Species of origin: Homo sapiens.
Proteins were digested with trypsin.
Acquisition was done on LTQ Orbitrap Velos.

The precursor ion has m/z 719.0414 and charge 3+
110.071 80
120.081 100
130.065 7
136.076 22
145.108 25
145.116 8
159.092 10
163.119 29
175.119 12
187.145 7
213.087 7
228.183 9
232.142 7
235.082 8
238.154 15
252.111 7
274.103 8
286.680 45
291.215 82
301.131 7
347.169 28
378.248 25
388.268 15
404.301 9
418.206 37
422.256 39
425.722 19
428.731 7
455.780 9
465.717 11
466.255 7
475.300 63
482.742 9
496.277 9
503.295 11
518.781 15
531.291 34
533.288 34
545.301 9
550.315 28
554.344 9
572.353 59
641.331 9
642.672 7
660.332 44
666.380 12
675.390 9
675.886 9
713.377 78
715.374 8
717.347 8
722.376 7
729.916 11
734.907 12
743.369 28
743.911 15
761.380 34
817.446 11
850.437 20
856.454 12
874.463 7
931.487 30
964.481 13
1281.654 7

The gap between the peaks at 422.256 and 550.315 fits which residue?
Observed difference: 128.059. Matching residue: glutamine (Q). Residue mass: 128.059.

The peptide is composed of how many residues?
A total of 16 residues.

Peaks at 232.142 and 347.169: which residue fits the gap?
The gap amounts to 115.027; the matching residue is aspartate (D) at residue mass 115.027.

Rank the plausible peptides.
(itraq4)-SDALETLGFLNHYQMK(itraq4) [0.99]

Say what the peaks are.
mz,ion
110.071,immonium H
120.081,immonium F
136.076,immonium Y
145.108,intact tag
232.142,b1
252.111,int. NH
291.215,y1
301.131,int. HY
347.169,b2
418.206,b3
422.256,y2
425.722,y5++
482.742,y6++
503.295,a4
531.291,b4
533.288,y3-NH3
550.315,y3
641.331,y9++
660.332,b5
713.377,y4
743.369,b6-H2O
761.380,b6
850.437,y5
856.454,b7-H2O
874.463,b7
931.487,b8
964.481,y6
1281.654,y9

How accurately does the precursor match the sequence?
The calculated m/z equals 719.0414; accordingly, the error equals 0.0 ppm.

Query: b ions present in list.
b1, b2, b3, b4, b5, b6, b7 and b8.

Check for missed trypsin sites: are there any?
Missed sites: 0.

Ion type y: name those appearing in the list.
y1, y2, y3, y4, y5, y6 and y9.